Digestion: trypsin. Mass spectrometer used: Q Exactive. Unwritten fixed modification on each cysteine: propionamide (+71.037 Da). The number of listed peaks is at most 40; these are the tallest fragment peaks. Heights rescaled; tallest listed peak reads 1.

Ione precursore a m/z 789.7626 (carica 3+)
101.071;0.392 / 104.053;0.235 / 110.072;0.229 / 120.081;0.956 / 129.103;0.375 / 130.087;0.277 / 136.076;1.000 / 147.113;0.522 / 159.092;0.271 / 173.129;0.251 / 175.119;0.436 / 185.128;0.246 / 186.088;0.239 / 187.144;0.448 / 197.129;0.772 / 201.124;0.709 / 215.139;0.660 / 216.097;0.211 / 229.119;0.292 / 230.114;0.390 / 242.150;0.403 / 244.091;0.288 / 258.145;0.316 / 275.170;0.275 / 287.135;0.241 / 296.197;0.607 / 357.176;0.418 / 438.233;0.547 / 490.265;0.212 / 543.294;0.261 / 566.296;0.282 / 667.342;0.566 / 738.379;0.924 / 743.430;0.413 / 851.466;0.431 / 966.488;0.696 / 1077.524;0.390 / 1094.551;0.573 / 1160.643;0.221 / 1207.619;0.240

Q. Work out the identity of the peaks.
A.
147.113 y1+
275.170 y2+
438.233 y3+
566.296 y4+
667.342 y5+
738.379 y6+
851.466 y7+
966.488 y8+
1094.551 y9+
1207.619 y10+
215.139 b2+
1160.643 b12+
129.103 y1-H2O+
130.087 y1-NH3+
258.145 y2-NH3+
1077.524 y9-NH3+
197.129 b2-H2O+
296.197 b3-H2O+
187.144 a2+
173.129 internal TV-CO
185.128 internal AL
186.088 internal NA
201.124 internal TV
216.097 internal TN
229.119 internal DI
230.114 internal TQ
242.150 internal LQ
244.091 internal QD
287.135 internal TNA
357.176 internal LQD
101.071 imm. Q
120.081 imm. F
136.076 imm. Y

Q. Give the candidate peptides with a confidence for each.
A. ITVFAAASLTNALQDIATQYQK
Estimated probability: 90%